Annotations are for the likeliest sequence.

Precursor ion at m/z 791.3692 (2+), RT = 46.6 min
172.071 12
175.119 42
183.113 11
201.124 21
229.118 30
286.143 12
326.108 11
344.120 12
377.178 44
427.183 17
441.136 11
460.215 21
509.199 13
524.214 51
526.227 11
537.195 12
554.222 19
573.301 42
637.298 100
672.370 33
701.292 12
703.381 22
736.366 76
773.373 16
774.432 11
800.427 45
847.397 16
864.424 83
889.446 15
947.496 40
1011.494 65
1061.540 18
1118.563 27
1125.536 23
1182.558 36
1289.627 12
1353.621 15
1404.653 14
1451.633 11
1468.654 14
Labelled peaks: y1 +R at 175.12 | y3 +SD at 377.18 | y4 +M[+15.9949] at 524.21 | y5 +L at 637.30 | y6 +V at 736.37 | y7 +Q at 864.42 | y8 +F at 1011.49 | y9 +N at 1125.54 | y10 +G at 1182.56 | y12 +GN at 1353.62 | y13 +D at 1468.65 | b2 +ID at 229.12 | b3 +G at 286.14 | y4-CH4SO at 460.22 | y5-CH4SO at 573.30 | y6-CH4SO at 672.37 | y7-CH4SO at 800.43 | y7-NH3 at 847.40 | y8-CH4SO at 947.50 | y9-CH4SO at 1061.54 | y10-CH4SO at 1118.56 | y12-CH4SO at 1289.63 | y13-CH4SO at 1404.65 | y13-NH3 at 1451.63 | b6-NH3 at 554.22 | b7-NH3 at 701.29 | a2 at 201.12 | internal-GN at 172.07 | internal-DGNG at 344.12
Suggested sequence: IDGNGNFQVLM[+15.9949]SDR
Certainty: 99%
Error: -0.9 ppm | Bonds covered: 12 of 13 | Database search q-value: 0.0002 | Protein's organism: Mus musculus | Measured neutral mass: 1580.724 Da

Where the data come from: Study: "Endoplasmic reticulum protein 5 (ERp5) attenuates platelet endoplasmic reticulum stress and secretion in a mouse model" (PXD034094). Sample organism: Mus musculus. Proteins were subjected to digestion with trypsin. The spectra come from Q Exactive HF, and fragmentation was by HCD.